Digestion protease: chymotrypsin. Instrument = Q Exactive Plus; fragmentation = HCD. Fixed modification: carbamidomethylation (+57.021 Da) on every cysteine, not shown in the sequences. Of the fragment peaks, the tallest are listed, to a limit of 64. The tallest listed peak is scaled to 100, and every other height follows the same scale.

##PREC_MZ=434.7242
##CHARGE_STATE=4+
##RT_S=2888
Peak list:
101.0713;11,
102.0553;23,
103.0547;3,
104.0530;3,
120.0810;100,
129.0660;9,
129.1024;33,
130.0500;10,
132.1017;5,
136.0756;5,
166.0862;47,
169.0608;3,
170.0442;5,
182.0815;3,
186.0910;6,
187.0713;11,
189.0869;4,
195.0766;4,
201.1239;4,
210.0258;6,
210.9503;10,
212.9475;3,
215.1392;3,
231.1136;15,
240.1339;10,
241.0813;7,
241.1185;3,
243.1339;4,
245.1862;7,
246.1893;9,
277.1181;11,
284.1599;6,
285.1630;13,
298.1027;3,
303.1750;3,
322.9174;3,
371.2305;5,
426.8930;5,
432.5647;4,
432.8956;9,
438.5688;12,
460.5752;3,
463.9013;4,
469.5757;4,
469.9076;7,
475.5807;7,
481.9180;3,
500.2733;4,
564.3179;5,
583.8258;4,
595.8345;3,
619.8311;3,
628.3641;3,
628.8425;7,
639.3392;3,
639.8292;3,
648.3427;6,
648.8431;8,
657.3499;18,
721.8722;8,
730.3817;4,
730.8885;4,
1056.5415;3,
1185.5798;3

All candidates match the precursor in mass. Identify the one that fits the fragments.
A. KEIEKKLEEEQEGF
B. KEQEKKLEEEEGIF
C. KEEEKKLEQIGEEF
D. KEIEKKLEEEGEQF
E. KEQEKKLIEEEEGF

Option D. Series b and y, matched ions: 6 for A, 1 for B, 1 for C, 9 for D and 1 for E.

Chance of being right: 99%
Explained peaks: 120.0810 is imm F; 166.0862 is y1+; 102.0553 is imm E; 657.3499 is b11++; 438.5688 is b11+++; 187.0713 is internal-EG; 277.1181 is y2-NH3+; 101.0713 is imm Q; 240.1339 is b2-H2O+; 648.8431 is b11-NH3++; 721.8722 is b12++; 628.8425 is b10++; 648.3427 is b11-H2O++; 371.2305 is b3+; 564.3179 is b9++; 500.2733 is b4+; 243.1339 is internal-EI; 215.1392 is internal-EI-CO; 628.3641 is b5+; 619.8311 is b10-H2O++; 169.0608 is internal-EG-H2O; 241.1185 is b2-NH3+